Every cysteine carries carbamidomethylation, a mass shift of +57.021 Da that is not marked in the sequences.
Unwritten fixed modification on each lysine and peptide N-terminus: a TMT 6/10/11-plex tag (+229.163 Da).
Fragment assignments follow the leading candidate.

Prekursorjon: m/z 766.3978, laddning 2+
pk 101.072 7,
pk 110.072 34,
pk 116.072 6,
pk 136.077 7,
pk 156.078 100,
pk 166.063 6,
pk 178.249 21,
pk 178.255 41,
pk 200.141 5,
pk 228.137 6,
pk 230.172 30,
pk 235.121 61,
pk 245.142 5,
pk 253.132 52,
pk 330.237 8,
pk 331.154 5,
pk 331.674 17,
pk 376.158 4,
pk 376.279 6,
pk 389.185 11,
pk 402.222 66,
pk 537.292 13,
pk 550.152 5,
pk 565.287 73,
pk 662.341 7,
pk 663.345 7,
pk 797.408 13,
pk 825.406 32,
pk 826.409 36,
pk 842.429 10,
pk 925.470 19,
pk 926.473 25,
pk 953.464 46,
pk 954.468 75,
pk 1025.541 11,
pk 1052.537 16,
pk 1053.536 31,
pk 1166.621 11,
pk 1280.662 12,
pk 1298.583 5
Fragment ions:
156.078: y1 +H
253.132: y2 +P
402.222: b2 +GD
565.287: b3 +Y
662.341: b4 +P
825.406: b5 +Y
953.464: b6 +Q
1052.537: b7 +V
235.121: y2-H2O
537.292: a3
797.408: a5
925.470: a6
200.141: internal QV-CO
228.137: internal QV
389.185: internal PYQ
101.072: immonium Q
110.072: immonium H
136.077: immonium Y
230.172: cleaved tag
Proposed peptide: GDYPYQVINPH
Reliability: 50%
Not ruled out: GDYPYQVLNPH (confidence 50%)
I/L variants: identical fragment masses.

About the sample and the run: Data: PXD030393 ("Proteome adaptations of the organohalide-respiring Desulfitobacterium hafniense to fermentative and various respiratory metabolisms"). The sample originates from Desulfitobacterium hafniense DCB-2. Digestion enzyme: trypsin. Fragmentation by HCD; spectra measured on Orbitrap Fusion Lumos.